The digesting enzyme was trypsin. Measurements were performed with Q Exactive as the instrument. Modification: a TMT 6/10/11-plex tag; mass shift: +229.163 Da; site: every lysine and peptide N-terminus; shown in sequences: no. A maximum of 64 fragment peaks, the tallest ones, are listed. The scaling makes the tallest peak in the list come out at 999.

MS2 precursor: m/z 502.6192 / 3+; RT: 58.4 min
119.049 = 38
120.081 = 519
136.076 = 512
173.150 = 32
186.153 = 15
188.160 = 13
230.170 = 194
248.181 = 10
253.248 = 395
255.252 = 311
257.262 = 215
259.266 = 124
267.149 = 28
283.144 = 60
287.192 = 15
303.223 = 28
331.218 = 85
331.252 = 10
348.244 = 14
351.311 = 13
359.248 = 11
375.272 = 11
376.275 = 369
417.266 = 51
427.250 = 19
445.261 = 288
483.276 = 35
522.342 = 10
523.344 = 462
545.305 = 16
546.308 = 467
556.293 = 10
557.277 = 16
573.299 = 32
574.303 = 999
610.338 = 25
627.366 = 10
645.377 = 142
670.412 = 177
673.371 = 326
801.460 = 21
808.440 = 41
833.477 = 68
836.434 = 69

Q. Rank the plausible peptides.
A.
  TNEVYFFK	99%

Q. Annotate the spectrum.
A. 574.303 (b3), 120.081 (Imm-F), 136.076 (Imm-Y), 546.308 (a3), 523.344 (y2), 376.275 (y1), 673.371 (b4), 445.261 (b2), 230.170 (intact tag), 670.412 (y3), 645.377 (a4), 331.218 (b1), 836.434 (b5), 833.477 (y4), 417.266 (a2), 808.440 (a5), 303.223 (a1), 427.250 (b2-18), 557.277 (b3-17), 359.248 (y1-17), 556.293 (b3-18)